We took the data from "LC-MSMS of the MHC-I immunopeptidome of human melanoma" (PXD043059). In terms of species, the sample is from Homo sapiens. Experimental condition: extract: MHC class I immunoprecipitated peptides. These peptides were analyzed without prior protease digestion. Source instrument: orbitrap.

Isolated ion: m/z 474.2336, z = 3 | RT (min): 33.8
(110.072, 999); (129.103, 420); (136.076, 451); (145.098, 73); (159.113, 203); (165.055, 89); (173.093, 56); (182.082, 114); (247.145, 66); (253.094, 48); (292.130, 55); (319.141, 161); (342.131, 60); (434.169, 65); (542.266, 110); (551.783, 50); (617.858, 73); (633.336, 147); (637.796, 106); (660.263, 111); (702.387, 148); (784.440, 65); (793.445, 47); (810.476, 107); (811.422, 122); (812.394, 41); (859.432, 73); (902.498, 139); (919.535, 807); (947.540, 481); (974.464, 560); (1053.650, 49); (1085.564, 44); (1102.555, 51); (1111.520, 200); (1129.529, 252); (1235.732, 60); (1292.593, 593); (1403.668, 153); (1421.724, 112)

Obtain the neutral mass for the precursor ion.
Subtract 1.00728 from the m/z and multiply the result by 3: 1419.679 Da.

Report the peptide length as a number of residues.
11 amino acid residues.

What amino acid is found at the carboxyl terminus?
Y, that is, tyrosine.

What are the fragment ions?
- 182.082: y1 +Y
- 319.141: y2 +H
- 434.169: y3 +D
- 660.263: y5 +PE
- 1129.529: y9
- 1292.593: y10 +Y
- 1102.555: b9
- 551.783: b9^2+
- 1111.520: y9-H2O
- 637.796: y10-H2O^2+
- 253.094: DH internal
- 342.131: PED internal
- 110.072: immonium H
- 136.076: immonium Y

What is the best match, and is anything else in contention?
KYLRAEPEDHY (prob. 0.99)

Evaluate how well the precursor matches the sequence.
Calculated m/z 474.2334 implies an error of +0.5 ppm.

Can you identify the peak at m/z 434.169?
m/z 434.169 represents y3, namely the last 3 residues (DHY), charge 1+.